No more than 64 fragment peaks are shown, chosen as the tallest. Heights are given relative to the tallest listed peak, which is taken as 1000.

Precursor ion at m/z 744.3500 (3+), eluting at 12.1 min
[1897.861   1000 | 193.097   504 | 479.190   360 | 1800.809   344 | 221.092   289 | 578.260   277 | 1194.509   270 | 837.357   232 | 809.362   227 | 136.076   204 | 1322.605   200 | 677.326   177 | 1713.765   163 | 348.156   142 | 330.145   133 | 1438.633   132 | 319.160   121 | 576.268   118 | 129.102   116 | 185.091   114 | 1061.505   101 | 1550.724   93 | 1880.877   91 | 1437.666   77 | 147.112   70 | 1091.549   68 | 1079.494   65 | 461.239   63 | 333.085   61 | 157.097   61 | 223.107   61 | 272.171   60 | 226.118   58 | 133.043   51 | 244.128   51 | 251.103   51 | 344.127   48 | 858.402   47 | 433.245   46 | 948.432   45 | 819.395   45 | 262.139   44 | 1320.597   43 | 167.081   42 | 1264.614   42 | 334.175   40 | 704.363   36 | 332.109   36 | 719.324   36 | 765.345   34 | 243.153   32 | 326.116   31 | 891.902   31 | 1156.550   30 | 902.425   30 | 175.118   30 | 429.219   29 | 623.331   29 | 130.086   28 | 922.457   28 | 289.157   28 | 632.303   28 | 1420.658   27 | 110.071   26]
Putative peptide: GYIPSYLDKDELC[Carbamidomethyl]VVC[Carbamidomethyl]GDK (99%)
Molecular formula: C97H151N23O33S2
Error: -0.2 ppm
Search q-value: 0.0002
Precursor neutral mass: 2230.028 Da
Order taken from the database: G1-Y2, D10-L12
Fragment ions: [(147.11, "y1+"), (262.14, "y2+"), (319.16, "y3+"), (479.19, "y4+"), (578.26, "y5+"), (677.33, "y6+"), (837.36, "y7+"), (1194.51, "y10+"), (1322.61, "y11+"), (719.32, "y12++"), (1550.72, "y13+"), (1713.77, "y14+"), (1800.81, "y15+"), (1897.86, "y16+"), (221.09, "b2+"), (334.18, "b3+"), (129.10, "y1-H2O+"), (130.09, "y1-NH3+"), (244.13, "y2-H2O+"), (891.90, "y15-H2O++"), (948.43, "b16-NH3++"), (193.10, "a2+"), (157.10, "internal PS-CO"), (167.08, "internal PS-H2O"), (185.09, "internal PS"), (223.11, "internal SY-CO"), (251.10, "internal SY"), (330.15, "internal PSY-H2O"), (333.09, "internal C[Carbamidomethyl]GD"), (348.16, "internal PSY"), (461.24, "internal YIPS"), (576.27, "internal PSYLD"), (704.36, "internal PSYLDK"), (133.04, "immonium C(cam)"), (136.08, "immonium Y")]

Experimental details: Protease used: trypsin. What were the spectra measured on? Orbitrap Fusion Lumos.